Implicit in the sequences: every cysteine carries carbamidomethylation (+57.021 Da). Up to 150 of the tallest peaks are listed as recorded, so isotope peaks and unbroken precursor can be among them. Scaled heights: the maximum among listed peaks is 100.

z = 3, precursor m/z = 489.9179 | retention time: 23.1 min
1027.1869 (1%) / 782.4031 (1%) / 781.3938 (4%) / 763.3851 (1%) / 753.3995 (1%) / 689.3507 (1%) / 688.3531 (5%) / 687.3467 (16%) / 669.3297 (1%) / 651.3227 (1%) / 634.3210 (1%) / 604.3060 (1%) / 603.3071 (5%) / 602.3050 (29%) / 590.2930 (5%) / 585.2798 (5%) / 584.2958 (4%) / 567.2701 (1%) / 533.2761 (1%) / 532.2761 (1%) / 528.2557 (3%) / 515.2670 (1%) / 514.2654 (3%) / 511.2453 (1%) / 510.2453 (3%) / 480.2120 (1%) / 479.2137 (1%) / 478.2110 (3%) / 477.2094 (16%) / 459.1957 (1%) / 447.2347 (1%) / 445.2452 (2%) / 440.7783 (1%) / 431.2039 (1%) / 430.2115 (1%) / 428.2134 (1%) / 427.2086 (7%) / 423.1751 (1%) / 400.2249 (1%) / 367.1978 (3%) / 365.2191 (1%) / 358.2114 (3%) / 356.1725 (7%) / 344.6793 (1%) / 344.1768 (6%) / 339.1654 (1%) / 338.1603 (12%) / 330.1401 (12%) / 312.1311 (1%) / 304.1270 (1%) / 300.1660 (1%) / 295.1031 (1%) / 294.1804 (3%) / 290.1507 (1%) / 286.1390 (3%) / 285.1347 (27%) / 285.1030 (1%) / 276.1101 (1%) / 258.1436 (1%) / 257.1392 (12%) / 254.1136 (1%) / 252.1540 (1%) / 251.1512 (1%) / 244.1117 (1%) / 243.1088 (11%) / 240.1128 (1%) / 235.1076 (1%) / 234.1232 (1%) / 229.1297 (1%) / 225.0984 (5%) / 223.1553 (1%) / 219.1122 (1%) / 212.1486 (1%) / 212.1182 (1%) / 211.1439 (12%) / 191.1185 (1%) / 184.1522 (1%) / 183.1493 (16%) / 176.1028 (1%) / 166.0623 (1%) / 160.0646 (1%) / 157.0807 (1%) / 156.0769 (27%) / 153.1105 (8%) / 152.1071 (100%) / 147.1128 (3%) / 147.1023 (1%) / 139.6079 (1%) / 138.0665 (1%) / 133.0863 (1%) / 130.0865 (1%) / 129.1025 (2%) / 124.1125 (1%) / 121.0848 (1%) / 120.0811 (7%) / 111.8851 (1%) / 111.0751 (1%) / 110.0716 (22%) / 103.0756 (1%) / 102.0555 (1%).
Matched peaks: 285.1347 = b2 | 156.0769 = y1 | 110.0716 = immonium H | 183.1493 = int(PL-CO) | 687.3467 = y6 | 477.2094 = y4 | 211.1439 = int(PL) | 257.1392 = a2 | 338.1603 = b3-H2O | 330.1401 = y3 | 243.1088 = y2 | 356.1725 = b3 | 120.0811 = immonium F | 427.2086 = b4 | 344.1768 = y6(2+) | 688.3531 = y6+i | 225.0984 = y2-H2O | 590.2930 = y5 | 585.2798 = b6 | 781.3938 = b7 | 510.2453 = b5-H2O | 358.2114 = int(PLF) | 528.2557 = b5 | 294.1804 = int(K(cr)P) | 478.2110 = y4+i | 286.1390 = b2+i | 445.2452 = int(PLFS) | 511.2453 = b5-H2O+i | 339.1654 = b3-H2O+i | 344.6793 = y6(2+)+i | 111.0751 = immonium H+i | 184.1522 = int(PL-CO)+i | 258.1436 = a2+i | 567.2701 = b6-H2O | 669.3297 = y6-H2O | 479.2137 = y4+2i | 138.0665 = y1-H2O | 459.1957 = y4-H2O | 532.2761 = int(PLFSS) | 689.3507 = y6+2i | 428.2134 = b4+i | 219.1122 = int(FA) | 753.3995 = a7 | 782.4031 = b7+i | 244.1117 = y2+i | 312.1311 = y3-H2O | 212.1486 = int(PL)+i | 763.3851 = b7-H2O | 191.1185 = int(FA-CO) | 235.1076 = int(FS) | 290.1507 = int(FAA) | 157.0807 = y1+i | 533.2761 = int(PLFSS)+i | 121.0848 = immonium F+i
Proposed peptide: HFAATGK(cr)PLFSSH
Confidence: probable, 90%
Chemical formula: C69H98N18O18 | Intensity explained: 60% | Protein match: Fructose-bisphosphate aldolase class 2 (fbaA, P0AB72) | Location: 130-142 | Organism: Escherichia coli | Precursor neutral mass: 1466.732 Da

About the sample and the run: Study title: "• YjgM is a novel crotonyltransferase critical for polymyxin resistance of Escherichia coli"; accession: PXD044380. The sample material stems from Escherichia coli. The sample: material: whole-cell protein; genotype: wild type; extract: crotonyl-lysine peptide enrichment. Peptides were generated by digestion with trypsin. These are HCD spectra acquired on Q Exactive.